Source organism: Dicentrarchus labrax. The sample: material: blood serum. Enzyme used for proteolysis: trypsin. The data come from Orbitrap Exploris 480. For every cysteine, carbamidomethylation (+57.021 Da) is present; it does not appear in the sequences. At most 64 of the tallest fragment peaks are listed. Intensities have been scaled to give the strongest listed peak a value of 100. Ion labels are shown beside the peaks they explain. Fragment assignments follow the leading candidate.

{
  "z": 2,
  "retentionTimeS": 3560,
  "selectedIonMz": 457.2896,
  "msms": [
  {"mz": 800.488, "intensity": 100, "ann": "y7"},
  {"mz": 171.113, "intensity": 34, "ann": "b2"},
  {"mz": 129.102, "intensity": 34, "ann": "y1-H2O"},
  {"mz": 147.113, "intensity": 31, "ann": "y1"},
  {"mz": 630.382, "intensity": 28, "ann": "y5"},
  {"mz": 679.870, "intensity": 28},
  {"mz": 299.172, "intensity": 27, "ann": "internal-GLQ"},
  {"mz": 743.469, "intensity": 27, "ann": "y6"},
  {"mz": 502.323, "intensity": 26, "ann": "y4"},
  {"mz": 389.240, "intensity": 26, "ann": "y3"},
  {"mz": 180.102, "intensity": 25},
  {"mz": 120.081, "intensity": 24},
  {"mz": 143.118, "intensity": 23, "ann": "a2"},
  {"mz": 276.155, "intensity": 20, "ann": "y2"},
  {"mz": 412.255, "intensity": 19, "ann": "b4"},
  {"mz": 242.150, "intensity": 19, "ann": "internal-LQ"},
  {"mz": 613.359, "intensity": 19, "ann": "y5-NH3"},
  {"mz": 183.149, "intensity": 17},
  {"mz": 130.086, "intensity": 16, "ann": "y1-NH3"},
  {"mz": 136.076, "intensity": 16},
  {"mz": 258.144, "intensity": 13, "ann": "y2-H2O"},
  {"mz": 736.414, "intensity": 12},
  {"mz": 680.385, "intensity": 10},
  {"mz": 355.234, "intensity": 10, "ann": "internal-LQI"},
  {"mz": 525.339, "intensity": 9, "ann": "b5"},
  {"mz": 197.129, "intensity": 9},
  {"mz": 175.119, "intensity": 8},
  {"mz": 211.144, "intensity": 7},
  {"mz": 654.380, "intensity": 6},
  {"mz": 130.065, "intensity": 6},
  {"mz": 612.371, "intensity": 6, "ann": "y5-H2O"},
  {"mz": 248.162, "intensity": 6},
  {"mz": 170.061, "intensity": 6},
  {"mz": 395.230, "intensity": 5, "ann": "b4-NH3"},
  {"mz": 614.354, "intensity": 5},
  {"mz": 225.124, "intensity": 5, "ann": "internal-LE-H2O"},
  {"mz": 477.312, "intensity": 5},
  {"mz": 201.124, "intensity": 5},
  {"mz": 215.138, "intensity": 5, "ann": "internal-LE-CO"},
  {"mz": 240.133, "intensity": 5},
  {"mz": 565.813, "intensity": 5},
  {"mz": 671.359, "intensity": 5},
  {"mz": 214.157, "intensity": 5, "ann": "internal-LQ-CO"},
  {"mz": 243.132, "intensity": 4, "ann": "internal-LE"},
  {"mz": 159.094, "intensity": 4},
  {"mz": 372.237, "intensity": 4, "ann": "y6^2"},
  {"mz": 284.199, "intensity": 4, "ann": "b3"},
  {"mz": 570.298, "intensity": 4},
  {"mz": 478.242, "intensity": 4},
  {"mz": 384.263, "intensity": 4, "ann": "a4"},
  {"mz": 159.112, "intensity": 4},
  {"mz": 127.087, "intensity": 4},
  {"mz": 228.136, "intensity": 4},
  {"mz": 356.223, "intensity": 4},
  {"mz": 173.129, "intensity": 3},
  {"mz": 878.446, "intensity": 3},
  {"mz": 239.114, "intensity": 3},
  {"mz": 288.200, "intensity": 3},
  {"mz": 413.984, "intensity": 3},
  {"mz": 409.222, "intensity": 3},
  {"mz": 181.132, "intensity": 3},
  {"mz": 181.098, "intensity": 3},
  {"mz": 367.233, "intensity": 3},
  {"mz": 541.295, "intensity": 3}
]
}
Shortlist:
  LGLQILEK | 99%
PTMs: none
Formula: C42H76N10O12
Precursor error: +0.3 ppm
Matched intensity: 66%
Protein match: Serpin domain-containing protein (serpinf2a, A0A8C4DNB5)
Residues: 78-85
Taxon: Dicentrarchus labrax
Precursor neutral mass: 912.565 Da